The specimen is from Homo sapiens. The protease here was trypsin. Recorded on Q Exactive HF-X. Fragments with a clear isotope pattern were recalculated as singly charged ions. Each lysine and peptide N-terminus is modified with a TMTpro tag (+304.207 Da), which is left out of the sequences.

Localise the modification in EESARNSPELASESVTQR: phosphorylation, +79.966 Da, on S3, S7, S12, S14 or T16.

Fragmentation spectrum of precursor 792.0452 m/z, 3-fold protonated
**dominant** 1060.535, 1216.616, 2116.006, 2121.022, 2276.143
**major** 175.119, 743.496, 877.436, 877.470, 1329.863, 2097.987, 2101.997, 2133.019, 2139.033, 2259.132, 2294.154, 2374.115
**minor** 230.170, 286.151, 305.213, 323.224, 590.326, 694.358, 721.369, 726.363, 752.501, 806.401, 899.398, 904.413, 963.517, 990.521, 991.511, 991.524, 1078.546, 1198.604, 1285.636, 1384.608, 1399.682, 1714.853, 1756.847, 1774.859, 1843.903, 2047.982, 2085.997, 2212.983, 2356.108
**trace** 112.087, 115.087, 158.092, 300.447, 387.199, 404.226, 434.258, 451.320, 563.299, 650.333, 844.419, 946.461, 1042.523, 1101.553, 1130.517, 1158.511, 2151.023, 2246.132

b4 at 721.369, b5 at 877.470 and b6 at 991.511 will fit S7 but will not fit S3. Localization to S7 is in line with y7 at 806.401, y8 at 877.436 and y11 at 1216.616; localization to S12 is not. What is seen for y5 at 590.326, y8 at 877.436 and y11 at 1216.616 fits S7 and does not fit S14. EESARNS[Phospho]PELASESVTQR, modified at S7.

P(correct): 99%
What each peak is: 175.119 [y1 +R]; 404.226 [y3 +TQ]; 590.326 [y5 +SV]; 806.401 [y7 +SE]; 877.436 [y8 +A]; 990.521 [y9 +L]; 1216.616 [y11 +PE]; 434.258 [b1 +E]; 563.299 [b2 +E]; 650.333 [b3 +S]; 721.369 [b4 +A]; 877.470 [b5 +R]; 991.511 [b6 +N]; 1158.511 [b7 +S[Phospho]]; 1384.608 [b9 +PE]; 158.092 [y1-NH3]; 286.151 [y2-NH3]; 387.199 [y3-NH3]; 1101.553 [y10-H2O]; 1198.604 [y11-H2O]; 1285.636 [y12-H3PO4]; 1399.682 [y13-H3PO4]; 1060.535 [b7-H3PO4]; 963.517 [a6]; 1130.517 [a7]; 2374.115 [prec]; 112.087 [R-NH3 immonium]; 305.213 [whole tag]; 991.524 [y9 iso1]